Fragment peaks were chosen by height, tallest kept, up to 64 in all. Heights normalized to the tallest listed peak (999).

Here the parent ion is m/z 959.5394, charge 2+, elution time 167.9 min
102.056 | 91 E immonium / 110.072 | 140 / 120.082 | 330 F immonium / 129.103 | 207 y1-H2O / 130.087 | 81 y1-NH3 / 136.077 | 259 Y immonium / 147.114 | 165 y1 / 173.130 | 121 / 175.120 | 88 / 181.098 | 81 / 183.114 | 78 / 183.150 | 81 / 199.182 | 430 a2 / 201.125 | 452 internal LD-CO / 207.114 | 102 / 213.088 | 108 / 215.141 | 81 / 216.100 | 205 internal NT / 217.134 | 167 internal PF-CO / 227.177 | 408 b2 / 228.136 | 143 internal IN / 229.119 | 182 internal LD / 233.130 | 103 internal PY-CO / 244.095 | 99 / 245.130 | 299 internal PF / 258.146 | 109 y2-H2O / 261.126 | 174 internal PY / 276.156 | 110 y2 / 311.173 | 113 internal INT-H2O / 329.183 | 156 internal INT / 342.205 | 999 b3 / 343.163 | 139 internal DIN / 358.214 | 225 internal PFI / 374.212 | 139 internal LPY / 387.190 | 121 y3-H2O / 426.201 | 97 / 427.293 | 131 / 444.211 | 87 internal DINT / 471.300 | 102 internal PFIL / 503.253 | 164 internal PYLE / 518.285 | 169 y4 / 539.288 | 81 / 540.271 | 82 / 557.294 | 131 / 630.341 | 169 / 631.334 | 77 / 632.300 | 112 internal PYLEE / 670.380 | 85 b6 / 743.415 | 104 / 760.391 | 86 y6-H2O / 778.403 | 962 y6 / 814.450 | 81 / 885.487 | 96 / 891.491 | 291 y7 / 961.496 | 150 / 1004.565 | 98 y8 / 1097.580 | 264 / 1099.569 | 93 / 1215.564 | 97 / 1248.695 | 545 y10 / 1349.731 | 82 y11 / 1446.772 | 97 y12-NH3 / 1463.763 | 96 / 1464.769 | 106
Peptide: LLDINTPFILPYLEEK (very strong)
Mods: none | Elemental formula: C92H144N18O26 | Precursor mass error: +7.5 ppm | Intensity explained: 75% | Backbone bonds with an ion: 10 of 15 | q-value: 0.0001 | Protein: Uncharacterized protein (CAALFM_C105660CA, A0A1D8PDK7) | Protein positions: 1095-1110

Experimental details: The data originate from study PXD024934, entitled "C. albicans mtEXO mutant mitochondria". Sample source (organism): Candida albicans. Sample details: material: isolated mitochondria; extract: FASP trypsin digest. Digestion was done with trypsin. MS2 spectra: HCD, acquired on LTQ Orbitrap Elite.